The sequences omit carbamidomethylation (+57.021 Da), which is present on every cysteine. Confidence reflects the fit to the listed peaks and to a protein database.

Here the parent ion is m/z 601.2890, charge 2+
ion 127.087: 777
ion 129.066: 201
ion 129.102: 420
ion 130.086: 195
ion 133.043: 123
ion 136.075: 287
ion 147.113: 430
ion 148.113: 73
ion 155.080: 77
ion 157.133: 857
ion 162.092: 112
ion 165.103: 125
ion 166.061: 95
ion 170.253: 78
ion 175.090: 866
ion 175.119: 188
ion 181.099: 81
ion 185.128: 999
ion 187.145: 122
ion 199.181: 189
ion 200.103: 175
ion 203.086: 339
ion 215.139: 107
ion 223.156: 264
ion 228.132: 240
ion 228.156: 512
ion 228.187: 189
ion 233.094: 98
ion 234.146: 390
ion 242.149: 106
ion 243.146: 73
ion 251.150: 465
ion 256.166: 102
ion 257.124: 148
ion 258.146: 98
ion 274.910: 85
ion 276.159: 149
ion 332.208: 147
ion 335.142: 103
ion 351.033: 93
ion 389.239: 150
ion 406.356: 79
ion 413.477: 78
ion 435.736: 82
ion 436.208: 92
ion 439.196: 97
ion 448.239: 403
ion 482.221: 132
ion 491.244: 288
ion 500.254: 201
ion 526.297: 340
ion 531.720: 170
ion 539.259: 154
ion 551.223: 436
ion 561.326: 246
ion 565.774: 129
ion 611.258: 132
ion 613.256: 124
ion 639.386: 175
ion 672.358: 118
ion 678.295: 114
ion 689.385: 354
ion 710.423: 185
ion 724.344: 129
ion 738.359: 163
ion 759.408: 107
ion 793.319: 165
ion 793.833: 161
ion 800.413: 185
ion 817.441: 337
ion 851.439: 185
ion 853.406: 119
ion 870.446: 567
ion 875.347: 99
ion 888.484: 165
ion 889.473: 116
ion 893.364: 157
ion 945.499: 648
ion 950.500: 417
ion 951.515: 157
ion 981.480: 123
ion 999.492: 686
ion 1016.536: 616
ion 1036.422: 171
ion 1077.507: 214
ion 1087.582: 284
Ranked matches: {"AMECALHLEK": "near certain, 99%"}
Modified residues: only the fixed ones | Cleavages seen: 9 of 9 | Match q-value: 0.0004 | Order not fixed by the main ion series: none
Peak identities:
ion	m/z
y1-H2O	129.10
y1-NH3	130.09
C(cam) immonium	133.04
y1	147.11
a2	175.09
b2	203.09
y2-H2O	258.15
y2	276.16
y3	389.24
y7²⁺	435.74
internal CALH	482.22
y8-H2O²⁺	491.24
y8²⁺	500.25
y4	526.30
y9²⁺	565.77
y5	639.39
y6	710.42
y7	870.45
y8-H2O	981.48
y8	999.49
Probable co-eluting peptide: LAAGAQQIDVSK, charge 2, m/z 600.83; its peaks: b2 185.13, y2 234.15, b3 256.17, y4 448.24, y5 561.33, y6 689.39, y7 817.44, y8 888.48, y9 945.50, y10 1016.54, y11 1087.58

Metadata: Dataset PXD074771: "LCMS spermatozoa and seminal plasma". The sample comes from Equus caballus. Recorded for this sample: material: spermatozoa (semen pellet). The protease here was trypsin. Fragmentation was carried out by HCD, with Q Exactive HF as the instrument.